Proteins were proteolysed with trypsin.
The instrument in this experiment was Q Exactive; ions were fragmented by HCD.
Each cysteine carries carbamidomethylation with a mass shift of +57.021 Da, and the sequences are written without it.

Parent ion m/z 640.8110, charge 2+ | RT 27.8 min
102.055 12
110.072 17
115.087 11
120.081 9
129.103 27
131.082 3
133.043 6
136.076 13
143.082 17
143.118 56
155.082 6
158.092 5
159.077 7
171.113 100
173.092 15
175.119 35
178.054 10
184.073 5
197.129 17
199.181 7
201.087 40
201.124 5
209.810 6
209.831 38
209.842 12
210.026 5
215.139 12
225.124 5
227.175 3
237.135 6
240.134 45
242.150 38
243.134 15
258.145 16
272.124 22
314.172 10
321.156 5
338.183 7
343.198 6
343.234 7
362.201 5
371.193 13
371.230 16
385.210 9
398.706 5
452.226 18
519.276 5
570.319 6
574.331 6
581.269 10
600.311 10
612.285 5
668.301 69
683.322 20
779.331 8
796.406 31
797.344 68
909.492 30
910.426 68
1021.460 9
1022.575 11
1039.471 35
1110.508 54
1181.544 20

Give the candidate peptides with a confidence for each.
  VAAELESENYR, probability 99%

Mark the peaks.
b2 171.113 | y5 668.301 | y6 797.344 | y7 910.426 | a2 143.118 | y9 1110.508 | AE internal 201.087 | b3 242.150 | y1 175.119 | y8 1039.471 | AAE internal 272.124 | y10 1181.544 | y3 452.226 | AA internal 143.082 | AE-CO internal 173.092 | EL internal 243.134 | imm(Y) 136.076 | b4 371.193 | EL-CO internal 215.139 | imm(E) 102.055 | AA-CO internal 115.087 | AEL internal 314.172 | y4 581.269 | AAEL internal 385.210 | y8-H2O 1021.460 | y6-H2O 779.331 | y2 338.183 | a4 343.198 | EL-H2O internal 225.124 | y2-NH3 321.156 | y1-NH3 158.092

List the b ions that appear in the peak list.
b2, b3 and b4.

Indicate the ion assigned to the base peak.
At m/z 171.113 the ion is b2, which denotes the first 2 residues (VA), charge 1+.

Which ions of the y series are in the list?
y1, y2, y3, y4, y5, y6, y7, y8, y9 and y10.

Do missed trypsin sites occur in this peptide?
None.